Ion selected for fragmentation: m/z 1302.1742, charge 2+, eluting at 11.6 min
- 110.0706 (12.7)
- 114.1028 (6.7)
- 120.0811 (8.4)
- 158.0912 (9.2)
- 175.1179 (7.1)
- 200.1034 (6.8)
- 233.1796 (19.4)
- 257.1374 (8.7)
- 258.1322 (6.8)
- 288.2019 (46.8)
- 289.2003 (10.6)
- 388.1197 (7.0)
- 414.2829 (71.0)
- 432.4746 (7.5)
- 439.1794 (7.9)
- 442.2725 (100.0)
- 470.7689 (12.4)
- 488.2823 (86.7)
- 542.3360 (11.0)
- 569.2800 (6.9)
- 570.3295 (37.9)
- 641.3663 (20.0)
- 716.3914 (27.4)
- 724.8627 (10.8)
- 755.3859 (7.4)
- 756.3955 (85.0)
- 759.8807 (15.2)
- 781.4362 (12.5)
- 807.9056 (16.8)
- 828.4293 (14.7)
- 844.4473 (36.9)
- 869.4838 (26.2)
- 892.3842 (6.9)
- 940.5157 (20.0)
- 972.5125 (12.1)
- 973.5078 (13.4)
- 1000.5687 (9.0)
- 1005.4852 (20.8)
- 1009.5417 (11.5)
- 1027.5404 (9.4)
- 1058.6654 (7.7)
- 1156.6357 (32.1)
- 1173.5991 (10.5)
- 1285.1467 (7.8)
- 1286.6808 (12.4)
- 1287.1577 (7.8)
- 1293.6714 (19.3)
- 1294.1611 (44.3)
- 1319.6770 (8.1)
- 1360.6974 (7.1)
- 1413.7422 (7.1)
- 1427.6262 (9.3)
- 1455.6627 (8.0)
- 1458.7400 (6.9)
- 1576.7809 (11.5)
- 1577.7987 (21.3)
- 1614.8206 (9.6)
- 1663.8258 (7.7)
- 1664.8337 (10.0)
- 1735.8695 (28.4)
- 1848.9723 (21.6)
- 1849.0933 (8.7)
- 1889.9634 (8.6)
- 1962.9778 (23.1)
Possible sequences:
1. [TMTpro]-HQADIASYQEAIQQLDAELR - 0.99
Chemical formula: C106[13C]7H180N30[15N]2O38 | Monoisotopic mass: 2602.3312 Da | Precursor error: +1.0 ppm | From protein: Neurofilament heavy polypeptide (NEFH, P12036) | Observed mass: 2602.334 Da | Stretches of unproven order: Q9-E10, L15-D16, A17-E18
Annotation: 110.0706: imm H; 158.0912: y1-17; 175.1179: y1; 200.1034: int. QA; 288.2019: y2; 414.2829: a1; 442.2725: b1; 488.2823: y4; 542.3360: a2; 570.3295: b2; 641.3663: b3; 716.3914: y6; 756.3955: b4; 759.8807: b11^2; 807.9056: b12-17^2; 844.4473: y7; 869.4838: b5; 940.5157: b6; 972.5125: y8; 973.5078: y8 13C; 1009.5417: b7-18; 1027.5404: b7; 1156.6357: y10; 1173.5991: b8-17; 1293.6714: parent-17^2; 1413.7422: y12; 1576.7809: y13; 1614.8206: b12-17; 1663.8258: y14; 1664.8337: y14 13C; 1962.9778: y17

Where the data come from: The biological source of the sample is Homo sapiens. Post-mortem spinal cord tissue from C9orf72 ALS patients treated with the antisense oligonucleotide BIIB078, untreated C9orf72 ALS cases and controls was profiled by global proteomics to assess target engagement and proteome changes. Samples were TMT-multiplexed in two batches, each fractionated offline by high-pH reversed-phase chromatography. The sample: run type: fraction series; material: spinal cord tissue; extract: high-pH reversed-phase peptide fraction; fraction: 57. The protease here was trypsin. The spectra come from Orbitrap Astral, and fragmentation was by HCD.